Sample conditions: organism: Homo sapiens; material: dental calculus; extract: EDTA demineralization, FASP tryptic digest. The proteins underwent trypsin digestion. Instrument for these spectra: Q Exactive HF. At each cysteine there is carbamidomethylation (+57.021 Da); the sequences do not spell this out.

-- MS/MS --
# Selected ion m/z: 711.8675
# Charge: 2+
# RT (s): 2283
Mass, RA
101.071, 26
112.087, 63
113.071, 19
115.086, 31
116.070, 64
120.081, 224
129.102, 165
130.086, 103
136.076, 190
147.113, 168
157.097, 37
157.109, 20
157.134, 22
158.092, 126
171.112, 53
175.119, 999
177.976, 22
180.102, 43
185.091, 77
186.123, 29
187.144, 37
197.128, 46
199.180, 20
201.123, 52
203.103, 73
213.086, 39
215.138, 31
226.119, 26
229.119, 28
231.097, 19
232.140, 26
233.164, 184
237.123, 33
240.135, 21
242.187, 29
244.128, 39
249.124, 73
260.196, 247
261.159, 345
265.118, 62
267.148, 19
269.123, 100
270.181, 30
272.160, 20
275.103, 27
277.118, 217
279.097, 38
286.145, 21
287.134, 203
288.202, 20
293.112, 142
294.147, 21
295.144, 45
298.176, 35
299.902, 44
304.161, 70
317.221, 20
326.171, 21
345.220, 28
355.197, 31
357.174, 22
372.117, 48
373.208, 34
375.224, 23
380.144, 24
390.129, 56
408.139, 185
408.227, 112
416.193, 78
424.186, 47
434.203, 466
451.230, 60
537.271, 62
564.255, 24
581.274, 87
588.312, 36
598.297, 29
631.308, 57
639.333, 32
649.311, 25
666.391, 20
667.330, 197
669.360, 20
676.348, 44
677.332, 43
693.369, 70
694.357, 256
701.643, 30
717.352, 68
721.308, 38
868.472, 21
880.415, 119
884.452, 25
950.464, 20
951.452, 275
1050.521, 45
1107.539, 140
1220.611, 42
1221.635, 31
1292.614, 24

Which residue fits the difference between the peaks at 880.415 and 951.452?
The gap is 71.037, which matches alanine (A), residue mass 71.037.

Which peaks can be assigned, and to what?
175.119 → y1
951.452 → y8
136.076 → immonium Y
1107.539 → y10
158.092 → y1-NH3
880.415 → y7
185.091 → b2-H2O
203.103 → b2
717.352 → y6
112.087 → immonium R-NH3
1050.521 → y9
588.312 → y5
298.176 → b3-H2O
373.208 → b4
355.197 → b4-H2O
270.181 → int. LGV
232.140 → y2
357.174 → int. NEL
157.109 → y1-H2O
272.160 → int. TLG

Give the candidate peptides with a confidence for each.
TTLGVAYENELGR (99%)

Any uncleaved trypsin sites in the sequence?
None.

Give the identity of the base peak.
Peak m/z 175.119 -> y1: the last residue (R), charge 1+.